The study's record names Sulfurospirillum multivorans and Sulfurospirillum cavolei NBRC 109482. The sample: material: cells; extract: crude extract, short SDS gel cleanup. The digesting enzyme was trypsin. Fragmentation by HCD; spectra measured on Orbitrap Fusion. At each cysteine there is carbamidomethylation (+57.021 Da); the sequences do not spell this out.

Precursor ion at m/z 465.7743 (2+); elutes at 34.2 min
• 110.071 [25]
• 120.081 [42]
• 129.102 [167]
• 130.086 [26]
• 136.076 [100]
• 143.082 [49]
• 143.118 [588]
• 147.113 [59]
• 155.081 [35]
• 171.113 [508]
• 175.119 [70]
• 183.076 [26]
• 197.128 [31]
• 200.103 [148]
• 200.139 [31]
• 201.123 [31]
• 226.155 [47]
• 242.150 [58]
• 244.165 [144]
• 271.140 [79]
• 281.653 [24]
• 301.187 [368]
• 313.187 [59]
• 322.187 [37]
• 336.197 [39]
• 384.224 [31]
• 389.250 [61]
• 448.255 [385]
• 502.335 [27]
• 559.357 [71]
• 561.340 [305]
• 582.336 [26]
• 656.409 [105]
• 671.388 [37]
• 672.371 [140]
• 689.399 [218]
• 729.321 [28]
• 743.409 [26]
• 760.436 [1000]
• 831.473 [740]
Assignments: y1 +K 147.113, y2 +P 244.165, y3 +G 301.187, y4 +F 448.255, y5 +I 561.340, y6 +Q 689.399, y7 +A 760.436, y8 +A 831.473, b2 +VA 171.113, b3 +A 242.150, y1-H2O 129.102, y1-NH3 130.086, y2-H2O 226.155, y6-NH3 672.371, y7-NH3 743.409, a2 143.118, internal AA 143.082, internal GP 155.081, internal AQ 200.103, internal AAQ 271.140, internal AQI 313.187, internal AAQI 384.224, immonium F 120.081
Top candidate: VAAQIFGPK
Confidence: confident
Also possible: n/a
Molecular formula: C44H71N11O11 | Monoisotopic mass: 929.5335 Da | Precursor error: +0.6 ppm | Bonds covered: 8 of 8 | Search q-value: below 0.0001 | Order not fixed by the main ion series: none
Looks chimeric with: FKGEM[Oxidation]QPGITLR (3+, m/z 464.92): y1 175.119, y3 389.250, y4 502.335, y5 559.357, y6 656.409